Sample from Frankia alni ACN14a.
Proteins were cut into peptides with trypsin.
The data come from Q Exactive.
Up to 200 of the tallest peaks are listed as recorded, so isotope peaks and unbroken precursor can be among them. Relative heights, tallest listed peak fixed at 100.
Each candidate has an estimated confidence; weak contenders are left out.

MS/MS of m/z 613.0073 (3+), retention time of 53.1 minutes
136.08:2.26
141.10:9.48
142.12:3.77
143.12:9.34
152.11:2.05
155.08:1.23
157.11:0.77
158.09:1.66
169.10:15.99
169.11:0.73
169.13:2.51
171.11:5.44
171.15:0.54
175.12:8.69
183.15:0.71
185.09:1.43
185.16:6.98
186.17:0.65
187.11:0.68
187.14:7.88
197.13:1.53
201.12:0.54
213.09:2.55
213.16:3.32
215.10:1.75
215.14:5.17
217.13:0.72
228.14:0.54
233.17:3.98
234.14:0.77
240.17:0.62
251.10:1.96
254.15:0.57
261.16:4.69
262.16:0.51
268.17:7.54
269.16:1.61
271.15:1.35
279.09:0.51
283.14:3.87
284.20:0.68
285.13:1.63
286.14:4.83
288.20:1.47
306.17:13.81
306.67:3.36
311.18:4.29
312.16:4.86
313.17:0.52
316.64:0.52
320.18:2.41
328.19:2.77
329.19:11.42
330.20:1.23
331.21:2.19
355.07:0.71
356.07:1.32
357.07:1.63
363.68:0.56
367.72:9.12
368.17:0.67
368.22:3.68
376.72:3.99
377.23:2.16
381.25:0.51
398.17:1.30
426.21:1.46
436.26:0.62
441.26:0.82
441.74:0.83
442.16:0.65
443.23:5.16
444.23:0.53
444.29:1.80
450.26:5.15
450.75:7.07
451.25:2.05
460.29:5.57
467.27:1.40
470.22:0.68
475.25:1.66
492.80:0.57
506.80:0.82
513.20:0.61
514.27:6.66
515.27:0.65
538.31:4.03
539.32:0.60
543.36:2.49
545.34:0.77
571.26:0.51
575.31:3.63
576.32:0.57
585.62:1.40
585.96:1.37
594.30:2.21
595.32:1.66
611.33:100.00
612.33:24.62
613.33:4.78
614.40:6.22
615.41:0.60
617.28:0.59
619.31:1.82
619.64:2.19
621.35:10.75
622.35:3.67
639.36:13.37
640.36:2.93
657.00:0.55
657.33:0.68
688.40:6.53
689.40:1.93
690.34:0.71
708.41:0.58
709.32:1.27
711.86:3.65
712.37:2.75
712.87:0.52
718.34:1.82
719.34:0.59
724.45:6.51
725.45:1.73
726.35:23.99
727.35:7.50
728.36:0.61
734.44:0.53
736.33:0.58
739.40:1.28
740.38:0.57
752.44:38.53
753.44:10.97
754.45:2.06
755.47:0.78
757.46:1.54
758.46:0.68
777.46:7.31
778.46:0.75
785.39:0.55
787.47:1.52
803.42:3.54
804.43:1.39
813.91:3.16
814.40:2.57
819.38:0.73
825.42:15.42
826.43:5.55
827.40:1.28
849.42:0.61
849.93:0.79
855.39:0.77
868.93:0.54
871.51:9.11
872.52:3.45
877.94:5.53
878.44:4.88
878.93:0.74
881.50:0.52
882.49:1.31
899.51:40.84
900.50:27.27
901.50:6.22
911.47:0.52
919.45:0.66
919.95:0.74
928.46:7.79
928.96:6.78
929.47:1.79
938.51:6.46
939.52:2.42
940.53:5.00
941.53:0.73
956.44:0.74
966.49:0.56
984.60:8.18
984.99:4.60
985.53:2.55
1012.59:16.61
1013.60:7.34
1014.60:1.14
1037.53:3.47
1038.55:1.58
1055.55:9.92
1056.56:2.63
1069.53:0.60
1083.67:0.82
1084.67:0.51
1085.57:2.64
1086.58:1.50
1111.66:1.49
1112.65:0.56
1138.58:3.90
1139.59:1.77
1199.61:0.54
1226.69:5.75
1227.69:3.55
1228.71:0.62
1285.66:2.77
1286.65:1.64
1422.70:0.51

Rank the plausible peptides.
RNPVATLFLVDPANPGR (0.99)

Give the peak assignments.
y1 (175.12), y3 (329.19), y4 (443.23), y5 (514.27), y6 (611.33), y6++ (306.17), y7 (726.35), y7++ (363.68), y8 (825.42), y9 (938.51), y10 (1085.57), b2 (271.15), b4 (467.27), b4++ (234.14), b5 (538.31), b6 (639.36), b6++ (320.18), b7 (752.44), b7++ (376.72), b8 (899.51), b8++ (450.26), b9 (1012.59), b9++ (506.80), b10 (1111.66), b11 (1226.69), y1-H2O (157.11), y1-NH3 (158.09), y3-NH3 (312.16), y4-NH3 (426.21), y6-NH3 (594.30), y7-NH3 (709.32), b6-H2O (621.35), b6-H2O++ (311.18), b7-H2O (734.44), b7-H2O++ (367.72), b8-H2O (881.50), b8-NH3 (882.49), b8-H2O++ (441.26), b8-NH3++ (441.74), a7 (724.45), a8 (871.51), a9 (984.60), a10 (1083.67), int. PA-CO (141.10), int. PG (155.08), int. PA (169.10), int. PV-CO (169.13), int. DP-CO (185.09), int. LV-CO (185.16), int. VD-CO (187.11), int. TL-CO (187.14), int. PV (197.13), int. DP (213.09), int. LV (213.16), int. VD (215.10), int. TL (215.14), int. LF-CO (233.17), int. LF (261.16), int. PVA (268.17), int. PAN (283.14), int. LVD (328.19), int. DPAN (398.17), int. FLVD (475.25), int. LV-CO isotope (186.17), y6++ isotope (306.67), y3-NH3 isotope (313.17), y3 isotope (330.20), b7-H2O++ isotope (368.22), b7++ isotope (377.23), y5 isotope (515.27), y6 isotope (612.33), y6 2nd isotope (613.33), b6-H2O isotope (622.35), b6 isotope (640.36), a7 isotope (725.45), y7 isotope (727.35), y7 2nd isotope (728.36), b7 isotope (753.44), b7 2nd isotope (754.45), y8 isotope (826.43), a8 isotope (872.52), y9 isotope (939.52), b9 isotope (1013.60), b9 2nd isotope (1014.60), a10 isotope (1084.67), y10 isotope (1086.58), b11 isotope (1227.69)
Probable second peptide in the scan: AVDYYAVLGVR, charge 2, m/z 613.33; its peaks: b2 (171.11), b3 (286.14), y3 (331.21), y4 (444.29), y5 (543.36), y6 (614.40), y7 (777.46), y8 (940.53), y9 (1055.55)